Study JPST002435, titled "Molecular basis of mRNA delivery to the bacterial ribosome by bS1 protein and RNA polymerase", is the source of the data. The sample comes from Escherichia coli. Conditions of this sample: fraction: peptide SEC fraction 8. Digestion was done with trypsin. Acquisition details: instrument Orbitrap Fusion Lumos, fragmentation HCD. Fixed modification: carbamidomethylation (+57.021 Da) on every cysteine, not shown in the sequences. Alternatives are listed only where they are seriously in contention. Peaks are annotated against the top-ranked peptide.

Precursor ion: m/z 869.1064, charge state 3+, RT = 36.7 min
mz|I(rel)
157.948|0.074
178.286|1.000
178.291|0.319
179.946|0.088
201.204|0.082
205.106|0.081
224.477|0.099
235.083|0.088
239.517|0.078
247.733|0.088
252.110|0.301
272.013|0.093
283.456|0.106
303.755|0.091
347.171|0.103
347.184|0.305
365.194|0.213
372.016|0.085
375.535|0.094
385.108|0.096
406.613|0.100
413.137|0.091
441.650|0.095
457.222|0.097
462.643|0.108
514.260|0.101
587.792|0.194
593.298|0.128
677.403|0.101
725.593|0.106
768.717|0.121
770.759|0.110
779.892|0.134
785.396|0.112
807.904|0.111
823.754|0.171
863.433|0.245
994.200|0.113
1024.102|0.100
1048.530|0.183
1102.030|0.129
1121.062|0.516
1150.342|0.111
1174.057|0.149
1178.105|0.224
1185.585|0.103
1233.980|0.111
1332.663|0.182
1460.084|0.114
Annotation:
mz,ion
1048.530,y11
1185.585,y12
593.298,y12++
1332.663,y13
1121.062,y21++
252.110,b2
365.194,b3
514.260,b9++
587.792,b10++
807.904,b14++
1102.030,b21++
235.083,b2-NH3
347.184,b3-H2O
863.433,prec-NH3+++
Ranking:
1. HNLPHNSLNFVFHGGSGSTAQE(+14.02)IK (35%)
2. other (65%)
Precursor neutral mass: 2604.297 Da